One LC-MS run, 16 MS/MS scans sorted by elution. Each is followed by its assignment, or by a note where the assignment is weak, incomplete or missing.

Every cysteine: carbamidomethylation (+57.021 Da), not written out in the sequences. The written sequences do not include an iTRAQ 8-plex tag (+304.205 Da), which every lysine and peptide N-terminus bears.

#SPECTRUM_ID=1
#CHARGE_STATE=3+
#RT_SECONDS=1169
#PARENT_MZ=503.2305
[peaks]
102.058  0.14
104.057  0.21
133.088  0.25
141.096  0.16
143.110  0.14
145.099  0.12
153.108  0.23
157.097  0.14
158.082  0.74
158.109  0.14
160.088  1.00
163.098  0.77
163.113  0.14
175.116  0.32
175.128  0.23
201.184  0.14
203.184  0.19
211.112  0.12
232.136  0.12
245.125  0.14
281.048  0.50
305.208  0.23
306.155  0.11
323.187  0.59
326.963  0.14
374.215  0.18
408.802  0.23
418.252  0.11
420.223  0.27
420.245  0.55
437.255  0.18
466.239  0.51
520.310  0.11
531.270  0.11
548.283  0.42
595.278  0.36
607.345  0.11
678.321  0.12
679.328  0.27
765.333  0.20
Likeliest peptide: DQMSM[Oxidation]EGFSR (prob. 90%); DQM[Oxidation]SMEGFSR (prob. 5%)
What each peak is, taking the likeliest candidate: 175.116 y1 +R | 466.239 y4 +GFS | 595.278 y5 +E | 420.245 b1 +D | 548.283 b2 +Q | 679.328 b3 +M | 245.125 y2-NH3 | 531.270 b2-NH3 | 520.310 a2 | 305.208 cleaved tag

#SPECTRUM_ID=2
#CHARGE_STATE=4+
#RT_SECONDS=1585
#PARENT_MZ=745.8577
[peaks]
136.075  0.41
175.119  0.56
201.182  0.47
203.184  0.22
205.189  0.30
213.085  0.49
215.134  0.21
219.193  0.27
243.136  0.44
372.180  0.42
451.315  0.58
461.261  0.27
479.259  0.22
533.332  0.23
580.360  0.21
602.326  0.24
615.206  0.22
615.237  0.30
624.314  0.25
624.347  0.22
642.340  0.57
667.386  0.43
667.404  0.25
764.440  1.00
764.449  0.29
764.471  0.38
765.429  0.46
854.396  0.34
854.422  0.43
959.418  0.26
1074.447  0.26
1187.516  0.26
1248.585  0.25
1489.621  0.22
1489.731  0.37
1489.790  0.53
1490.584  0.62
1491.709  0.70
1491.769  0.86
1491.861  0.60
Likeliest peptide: SSYPDYTEGGQPDGTEDLPSEK (prob. 90%)
What each peak is: 451.315 y1 +K | 580.360 y2 +E | 667.386 y3 +S | 764.449 y4 +P | 1491.769 y11 | 642.340 b3 +SSY | 854.422 b5 +PD | 461.261 b2-H2O | 136.075 imm Y

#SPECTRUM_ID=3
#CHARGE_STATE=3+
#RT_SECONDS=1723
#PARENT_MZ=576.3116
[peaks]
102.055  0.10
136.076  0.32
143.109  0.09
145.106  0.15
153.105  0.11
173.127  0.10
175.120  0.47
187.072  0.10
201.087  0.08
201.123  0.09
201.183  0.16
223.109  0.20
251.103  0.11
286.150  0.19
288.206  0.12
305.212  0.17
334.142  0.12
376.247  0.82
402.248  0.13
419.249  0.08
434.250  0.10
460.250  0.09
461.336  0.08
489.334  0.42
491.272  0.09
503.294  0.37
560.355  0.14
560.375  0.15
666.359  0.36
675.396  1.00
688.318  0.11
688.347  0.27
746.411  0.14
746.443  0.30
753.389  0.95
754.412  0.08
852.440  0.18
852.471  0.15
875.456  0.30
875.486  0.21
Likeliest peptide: ALADAEVSYTVQR (prob. 99%)
What each peak is: 175.120 y1 +R | 402.248 y3 +VQ | 503.294 y4 +T | 666.359 y5 +Y | 753.389 y6 +S | 852.471 y7 +V | 376.247 b1 +A | 489.334 b2 +L | 560.375 b3 +A | 675.396 b4 +D | 746.443 b5 +A | 875.486 b6 +E | 286.150 y2-NH3 | 461.336 a2 | 187.072 int AD | 201.087 int AE | 201.123 int TV | 223.109 int SY-CO | 251.103 int SY | 102.055 imm E | 136.076 imm Y | 305.212 cleaved tag

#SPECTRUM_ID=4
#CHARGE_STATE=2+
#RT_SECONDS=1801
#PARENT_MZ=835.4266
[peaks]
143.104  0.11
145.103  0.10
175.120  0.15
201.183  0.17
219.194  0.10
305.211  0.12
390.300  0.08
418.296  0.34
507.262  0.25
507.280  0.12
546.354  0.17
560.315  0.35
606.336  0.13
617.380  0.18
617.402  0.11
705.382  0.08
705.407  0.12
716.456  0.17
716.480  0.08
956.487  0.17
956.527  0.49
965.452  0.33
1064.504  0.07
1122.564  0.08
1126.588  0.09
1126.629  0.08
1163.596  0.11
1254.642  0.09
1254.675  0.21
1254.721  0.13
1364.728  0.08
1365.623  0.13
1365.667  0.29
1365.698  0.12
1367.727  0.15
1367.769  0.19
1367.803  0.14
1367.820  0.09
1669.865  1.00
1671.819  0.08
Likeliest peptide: SDVVPMTAENFR (prob. 90%)
What each peak is: 175.120 y1 +R | 965.452 y8 | 1064.504 y9 +V | 1163.596 y10 +V | 507.280 b2 +SD | 606.336 b3 +V | 705.407 b4 +V | 305.211 cleaved tag

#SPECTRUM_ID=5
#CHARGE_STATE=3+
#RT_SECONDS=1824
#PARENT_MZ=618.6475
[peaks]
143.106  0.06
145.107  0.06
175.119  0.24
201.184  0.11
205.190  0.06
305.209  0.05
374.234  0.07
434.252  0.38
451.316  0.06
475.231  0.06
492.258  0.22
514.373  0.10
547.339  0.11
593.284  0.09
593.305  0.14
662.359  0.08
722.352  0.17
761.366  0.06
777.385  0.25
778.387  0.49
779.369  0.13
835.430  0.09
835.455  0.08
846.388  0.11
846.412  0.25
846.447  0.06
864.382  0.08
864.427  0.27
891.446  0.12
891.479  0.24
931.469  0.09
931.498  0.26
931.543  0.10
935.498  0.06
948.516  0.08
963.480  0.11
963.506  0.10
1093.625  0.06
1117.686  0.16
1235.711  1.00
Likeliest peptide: EIDDSVLGQTGPYR (prob. 90%)
What each peak is: 175.119 y1 +R | 492.258 y4 +GPY | 593.305 y5 +T | 778.387 y7 +GQ | 891.479 y8 +L | 434.252 b1 +E | 547.339 b2 +I | 662.359 b3 +D | 777.385 b4 +D | 864.427 b5 +S | 963.506 b6 +V | 475.231 y4-NH3 | 761.366 y7-NH3 | 846.412 b5-H2O | 935.498 a6

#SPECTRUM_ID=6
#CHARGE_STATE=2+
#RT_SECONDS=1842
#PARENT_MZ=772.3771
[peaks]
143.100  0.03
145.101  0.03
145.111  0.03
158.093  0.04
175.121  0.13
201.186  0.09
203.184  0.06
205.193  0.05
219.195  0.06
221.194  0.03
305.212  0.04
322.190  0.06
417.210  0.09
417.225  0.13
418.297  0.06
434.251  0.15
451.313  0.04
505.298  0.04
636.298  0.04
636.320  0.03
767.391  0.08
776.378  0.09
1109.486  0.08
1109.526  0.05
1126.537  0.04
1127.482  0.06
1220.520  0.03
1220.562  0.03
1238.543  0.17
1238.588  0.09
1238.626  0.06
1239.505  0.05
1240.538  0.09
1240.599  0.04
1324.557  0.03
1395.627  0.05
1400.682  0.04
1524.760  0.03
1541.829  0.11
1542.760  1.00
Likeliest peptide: EAFSCIDQNR (prob. 90%)
What each peak is: 175.121 y1 +R | 417.225 y3 +QN | 434.251 b1 +E | 505.298 b2 +A | 158.093 y1-NH3 | 1109.526 b7-H2O | 1238.588 b8-NH3 | 305.212 cleaved tag

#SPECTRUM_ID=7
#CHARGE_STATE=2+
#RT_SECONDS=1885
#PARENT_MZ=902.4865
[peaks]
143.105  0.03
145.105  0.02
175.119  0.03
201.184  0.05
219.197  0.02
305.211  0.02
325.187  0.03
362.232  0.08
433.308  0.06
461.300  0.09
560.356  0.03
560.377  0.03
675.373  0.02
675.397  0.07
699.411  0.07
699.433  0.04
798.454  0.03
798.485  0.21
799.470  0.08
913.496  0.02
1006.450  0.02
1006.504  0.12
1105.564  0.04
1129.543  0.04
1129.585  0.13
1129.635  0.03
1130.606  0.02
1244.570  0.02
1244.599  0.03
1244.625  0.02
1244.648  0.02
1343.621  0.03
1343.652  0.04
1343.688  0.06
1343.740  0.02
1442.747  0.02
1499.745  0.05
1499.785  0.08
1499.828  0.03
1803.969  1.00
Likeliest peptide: GVVDSEDVPLNLSR (prob. 99%)
What each peak is: 175.119 y1 +R | 699.411 y6 | 798.485 y7 +V | 913.496 y8 +D | 1129.585 y10 +SE | 1244.599 y11 +D | 1343.688 y12 +V | 1442.747 y13 +V | 362.232 b1 +G | 461.300 b2 +V | 560.377 b3 +V | 675.397 b4 +D | 1006.504 b7 +SED | 1105.564 b8 +V | 433.308 a2 | 1803.969 parent | 325.187 int PLN | 305.211 cleaved tag

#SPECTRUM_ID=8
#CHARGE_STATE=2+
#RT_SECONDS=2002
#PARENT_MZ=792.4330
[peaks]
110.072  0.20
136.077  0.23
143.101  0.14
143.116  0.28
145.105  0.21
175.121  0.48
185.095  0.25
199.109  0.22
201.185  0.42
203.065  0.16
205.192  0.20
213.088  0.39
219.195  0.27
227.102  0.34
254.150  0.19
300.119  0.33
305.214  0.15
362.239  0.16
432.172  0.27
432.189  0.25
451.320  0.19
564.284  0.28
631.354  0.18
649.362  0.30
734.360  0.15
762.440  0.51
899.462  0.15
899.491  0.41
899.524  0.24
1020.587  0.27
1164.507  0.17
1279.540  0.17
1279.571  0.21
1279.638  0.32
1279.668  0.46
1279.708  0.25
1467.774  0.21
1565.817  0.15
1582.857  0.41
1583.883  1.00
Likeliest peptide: GSDYLIALGSQR (prob. 90%)
What each peak is: 175.121 y1 +R | 631.354 y6 | 1020.587 y9 +YLI | 362.239 b1 +G | 564.284 b3 +SD | 1583.883 parent | 136.077 imm Y | 305.214 cleaved tag

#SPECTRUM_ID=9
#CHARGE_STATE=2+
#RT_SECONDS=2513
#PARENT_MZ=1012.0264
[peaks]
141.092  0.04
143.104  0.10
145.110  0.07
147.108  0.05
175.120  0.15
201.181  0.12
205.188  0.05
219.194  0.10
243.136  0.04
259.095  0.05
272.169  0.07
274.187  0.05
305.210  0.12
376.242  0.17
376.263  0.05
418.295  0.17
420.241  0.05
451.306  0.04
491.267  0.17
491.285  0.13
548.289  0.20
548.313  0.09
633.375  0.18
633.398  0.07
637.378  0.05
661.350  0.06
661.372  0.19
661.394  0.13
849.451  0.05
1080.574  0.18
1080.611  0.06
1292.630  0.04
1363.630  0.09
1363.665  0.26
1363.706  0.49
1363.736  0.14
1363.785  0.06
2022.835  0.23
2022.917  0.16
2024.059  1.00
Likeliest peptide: IEAINQAVANEYEVR (prob. 75%)
What each peak is: 175.120 y1 +R | 274.187 y2 +V | 1292.630 y11 | 418.295 b1 +I | 548.289 y4-H2O | 305.210 cleaved tag

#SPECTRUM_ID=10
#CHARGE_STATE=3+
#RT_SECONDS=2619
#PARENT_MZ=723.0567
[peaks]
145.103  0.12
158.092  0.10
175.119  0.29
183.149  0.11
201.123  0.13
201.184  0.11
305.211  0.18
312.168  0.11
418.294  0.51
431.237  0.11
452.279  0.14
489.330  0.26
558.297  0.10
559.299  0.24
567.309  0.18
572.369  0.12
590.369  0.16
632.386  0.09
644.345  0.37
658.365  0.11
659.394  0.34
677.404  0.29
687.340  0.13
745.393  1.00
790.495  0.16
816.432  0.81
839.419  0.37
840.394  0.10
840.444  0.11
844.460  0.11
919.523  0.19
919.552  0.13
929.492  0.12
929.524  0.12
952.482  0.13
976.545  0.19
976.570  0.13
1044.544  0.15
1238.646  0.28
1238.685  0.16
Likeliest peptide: LATSLEGFDIASVQQQR (prob. 99%)
What each peak is: 175.119 y1 +R | 431.237 y3 +QQ | 559.299 y4 +Q | 658.365 y5 +V | 745.393 y6 +S | 816.432 y7 +A | 929.524 y8 +I | 1044.544 y9 +D | 418.294 b1 +L | 489.330 b2 +A | 677.404 b4 +TS | 790.495 b5 +L | 919.552 b6 +E | 976.570 b7 +G | 1238.646 b9 +FD | 158.092 y1-NH3 | 572.369 b3-H2O | 659.394 b4-H2O | 201.123 int SL | 305.211 cleaved tag

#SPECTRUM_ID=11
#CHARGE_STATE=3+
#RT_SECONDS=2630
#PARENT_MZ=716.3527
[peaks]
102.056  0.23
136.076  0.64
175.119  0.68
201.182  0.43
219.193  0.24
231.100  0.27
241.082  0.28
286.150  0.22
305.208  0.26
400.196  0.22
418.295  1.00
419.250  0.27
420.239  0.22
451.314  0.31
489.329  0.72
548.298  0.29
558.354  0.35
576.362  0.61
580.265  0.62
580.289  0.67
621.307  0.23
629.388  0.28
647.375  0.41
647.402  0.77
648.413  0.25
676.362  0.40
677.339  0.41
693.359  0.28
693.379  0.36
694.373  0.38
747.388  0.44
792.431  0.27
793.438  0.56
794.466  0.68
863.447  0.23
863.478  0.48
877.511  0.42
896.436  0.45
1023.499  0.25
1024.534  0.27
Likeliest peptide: NEQAFEEVFQNANFR (prob. 99%)
What each peak is: 175.119 y1 +R | 621.307 y5 | 896.436 y7 +FQ | 419.250 b1 +N | 548.298 b2 +E | 676.362 b3 +Q | 747.388 b4 +A | 1023.499 b6 +FE | 102.056 imm E

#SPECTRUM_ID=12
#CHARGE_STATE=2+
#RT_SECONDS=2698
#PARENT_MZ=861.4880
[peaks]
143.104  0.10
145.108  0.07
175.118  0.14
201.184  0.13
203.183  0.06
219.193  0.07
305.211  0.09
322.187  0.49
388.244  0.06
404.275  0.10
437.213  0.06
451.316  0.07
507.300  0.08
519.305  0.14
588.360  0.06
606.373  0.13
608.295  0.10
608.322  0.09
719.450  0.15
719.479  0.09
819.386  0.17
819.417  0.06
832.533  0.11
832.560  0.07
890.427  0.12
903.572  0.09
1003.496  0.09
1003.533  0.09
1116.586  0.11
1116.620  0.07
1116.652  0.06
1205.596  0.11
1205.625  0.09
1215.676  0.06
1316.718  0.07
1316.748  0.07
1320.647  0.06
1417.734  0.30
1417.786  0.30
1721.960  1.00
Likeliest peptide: TTVLLAPLGDDFR (prob. 99%)
What each peak is: 175.118 y1 +R | 322.187 y2 +F | 437.213 y3 +D | 819.386 y7 | 890.427 y8 +A | 1003.533 y9 +L | 1116.620 y10 +L | 1215.676 y11 +V | 1316.718 y12 +T | 507.300 b2 +TT | 606.373 b3 +V | 719.450 b4 +L | 832.533 b5 +L | 903.572 b6 +A | 588.360 b3-H2O | 1721.960 parent | 305.211 cleaved tag

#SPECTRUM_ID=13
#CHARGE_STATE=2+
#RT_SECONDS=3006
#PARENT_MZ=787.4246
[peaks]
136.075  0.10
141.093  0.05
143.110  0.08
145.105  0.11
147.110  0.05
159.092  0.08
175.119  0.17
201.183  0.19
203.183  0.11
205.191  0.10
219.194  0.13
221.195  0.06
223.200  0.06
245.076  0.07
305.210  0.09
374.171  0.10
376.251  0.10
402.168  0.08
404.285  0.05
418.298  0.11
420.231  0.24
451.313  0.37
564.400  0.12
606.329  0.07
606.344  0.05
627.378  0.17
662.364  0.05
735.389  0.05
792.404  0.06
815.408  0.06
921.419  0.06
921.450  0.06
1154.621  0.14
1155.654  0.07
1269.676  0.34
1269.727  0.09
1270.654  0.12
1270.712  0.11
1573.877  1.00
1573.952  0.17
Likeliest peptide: DTFFLITWAR (prob. 60%); INGGGGGSVPGIER (prob. 10%)
What each peak is, taking the likeliest candidate: 175.119 y1 +R | 1154.621 y9 | 1573.877 parent | 159.092 imm W | 305.210 cleaved tag

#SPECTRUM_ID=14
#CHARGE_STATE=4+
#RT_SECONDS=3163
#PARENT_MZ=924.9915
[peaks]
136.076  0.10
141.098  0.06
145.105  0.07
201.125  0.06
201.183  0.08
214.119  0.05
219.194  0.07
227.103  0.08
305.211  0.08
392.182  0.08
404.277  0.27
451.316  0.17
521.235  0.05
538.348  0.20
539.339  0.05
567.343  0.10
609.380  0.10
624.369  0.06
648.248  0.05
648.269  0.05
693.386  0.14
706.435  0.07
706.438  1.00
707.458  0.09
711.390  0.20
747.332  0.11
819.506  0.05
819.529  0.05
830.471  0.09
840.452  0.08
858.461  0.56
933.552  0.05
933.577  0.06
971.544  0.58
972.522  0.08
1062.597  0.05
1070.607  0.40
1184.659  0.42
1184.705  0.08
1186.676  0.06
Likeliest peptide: VYGSFLVNPESGYNVSLLYDLENLPASK (prob. 99%)
What each peak is: 451.316 y1 +K | 538.348 y2 +S | 609.380 y3 +A | 706.438 y4 +P | 819.529 y5 +L | 933.577 y6 +N | 1062.597 y7 +E | 404.277 b1 +V | 567.343 b2 +Y | 624.369 b3 +G | 711.390 b4 +S | 858.461 b5 +F | 971.544 b6 +L | 1070.607 b7 +V | 1184.659 b8 +N | 693.386 b4-H2O | 840.452 b5-H2O | 539.339 a2 | 830.471 a5 | 214.119 int VN | 227.103 int PE | 392.182 int LYD | 136.076 imm Y | 305.211 cleaved tag

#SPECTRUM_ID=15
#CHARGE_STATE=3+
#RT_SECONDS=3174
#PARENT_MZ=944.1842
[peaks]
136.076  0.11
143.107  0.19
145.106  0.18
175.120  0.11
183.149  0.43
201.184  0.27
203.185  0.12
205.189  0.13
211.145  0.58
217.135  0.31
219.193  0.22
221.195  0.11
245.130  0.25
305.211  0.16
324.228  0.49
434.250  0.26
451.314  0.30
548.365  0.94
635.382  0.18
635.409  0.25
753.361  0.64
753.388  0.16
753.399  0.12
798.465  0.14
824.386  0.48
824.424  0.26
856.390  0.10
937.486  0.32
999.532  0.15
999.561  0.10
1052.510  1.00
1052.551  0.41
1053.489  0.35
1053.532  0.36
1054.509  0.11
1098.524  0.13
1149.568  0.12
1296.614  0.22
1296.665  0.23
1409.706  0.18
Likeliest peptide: EGFDALDPFIPILVSNYSPK (prob. 99%)
What each peak is: 451.314 y1 +K | 548.365 y2 +P | 635.409 y3 +S | 798.465 y4 +Y | 999.532 y6 +SN | 434.250 b1 +E | 753.361 b4 +GFD | 824.424 b5 +A | 937.486 b6 +L | 1052.510 b7 +D | 1149.568 b8 +P | 1296.665 b9 +F | 1409.706 b10 +I | 324.228 int IPI | 136.076 imm Y | 305.211 cleaved tag

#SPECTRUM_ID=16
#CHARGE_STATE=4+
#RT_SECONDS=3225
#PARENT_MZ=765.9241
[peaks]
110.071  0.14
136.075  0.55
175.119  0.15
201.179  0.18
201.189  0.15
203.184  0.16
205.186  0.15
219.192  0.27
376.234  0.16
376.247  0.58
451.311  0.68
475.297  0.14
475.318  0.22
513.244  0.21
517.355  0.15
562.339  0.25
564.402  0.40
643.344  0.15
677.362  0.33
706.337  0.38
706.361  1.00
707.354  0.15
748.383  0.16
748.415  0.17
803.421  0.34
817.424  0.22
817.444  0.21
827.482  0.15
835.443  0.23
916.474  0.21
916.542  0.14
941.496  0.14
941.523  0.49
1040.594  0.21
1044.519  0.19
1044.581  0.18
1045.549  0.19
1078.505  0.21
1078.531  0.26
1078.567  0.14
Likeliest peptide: AVSDASAGDYGSAIETLVTAISLIK (prob. 90%)
What each peak is: 451.311 y1 +K | 564.402 y2 +I | 376.247 b1 +A | 475.318 b2 +V | 562.339 b3 +S | 748.415 b5 +DA | 835.443 b6 +S | 1078.531 b9 +AGD | 1040.594 y17-H2O 2+ | 817.444 b6-H2O | 136.075 imm Y

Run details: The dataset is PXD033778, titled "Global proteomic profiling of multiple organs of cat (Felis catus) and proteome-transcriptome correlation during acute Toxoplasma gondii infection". Species of origin: Felis catus. Sample details: time: 7 days post-infection. The proteins underwent trypsin digestion. Which instrument? TripleTOF 5600.